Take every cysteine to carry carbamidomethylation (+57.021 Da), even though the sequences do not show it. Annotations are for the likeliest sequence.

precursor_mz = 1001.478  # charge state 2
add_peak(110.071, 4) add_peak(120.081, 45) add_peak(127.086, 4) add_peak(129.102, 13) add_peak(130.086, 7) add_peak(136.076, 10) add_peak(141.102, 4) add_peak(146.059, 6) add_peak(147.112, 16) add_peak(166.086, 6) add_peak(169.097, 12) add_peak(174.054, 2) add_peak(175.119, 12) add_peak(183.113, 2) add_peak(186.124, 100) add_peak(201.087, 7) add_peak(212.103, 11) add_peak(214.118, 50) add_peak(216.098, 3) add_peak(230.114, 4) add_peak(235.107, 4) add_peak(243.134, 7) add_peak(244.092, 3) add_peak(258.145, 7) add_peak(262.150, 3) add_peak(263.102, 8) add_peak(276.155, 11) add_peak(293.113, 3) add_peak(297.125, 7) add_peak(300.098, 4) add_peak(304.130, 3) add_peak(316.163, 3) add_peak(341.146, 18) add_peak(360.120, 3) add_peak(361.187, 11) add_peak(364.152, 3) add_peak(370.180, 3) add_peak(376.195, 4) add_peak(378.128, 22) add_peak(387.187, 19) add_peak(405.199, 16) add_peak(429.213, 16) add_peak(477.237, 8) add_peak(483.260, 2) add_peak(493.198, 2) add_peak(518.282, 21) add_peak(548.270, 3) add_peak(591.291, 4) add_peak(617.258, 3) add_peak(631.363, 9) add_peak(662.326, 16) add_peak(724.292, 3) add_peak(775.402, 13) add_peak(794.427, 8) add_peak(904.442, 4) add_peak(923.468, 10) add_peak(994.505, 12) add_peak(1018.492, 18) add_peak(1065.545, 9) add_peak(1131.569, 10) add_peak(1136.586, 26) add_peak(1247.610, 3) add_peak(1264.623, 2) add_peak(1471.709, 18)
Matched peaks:
147.11,y1
276.16,y2
405.20,y3
518.28,y4
631.36,y5
794.43,y6
923.47,y7
994.51,y8
1065.55,y9
1136.59,y10
1264.62,y11
214.12,b2
361.19,b3
129.10,y1-H2O
130.09,y1-NH3
258.15,y2-H2O
387.19,y3-H2O
1247.61,y11-NH3
186.12,a2
201.09,int(AE)
235.11,int(FD-CO)
243.13,int(IE)
263.10,int(FD)
293.11,int(EY)
364.15,int(AEY)
378.13,int(FDD)
477.24,int(AEYL)
120.08,immonium F
136.08,immonium Y
Candidates:
1) NVFDDFQAAAEYLIEEK, probability 99%
Matched intensity: 67%
Bonds covered: 13 of 16
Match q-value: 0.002
Neutral mass: 2000.941 Da
Cleavage: one end was not made by the enzyme
Order not fixed by the main ion series: N1-V2, D4-F6

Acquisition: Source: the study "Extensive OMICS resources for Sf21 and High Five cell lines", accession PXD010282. The study's record names Spodoptera frugiperda and Trichoplusia ni. Experimental condition: strain: Sf21; material: cells; extract: tryptic peptides, high pH reversed-phase prefractionated; method: MaxQuant Andromeda peak list, HCD FTMS. Protein digestion was performed with trypsin. The software merged each recognised isotope cluster into one peak at charge 1.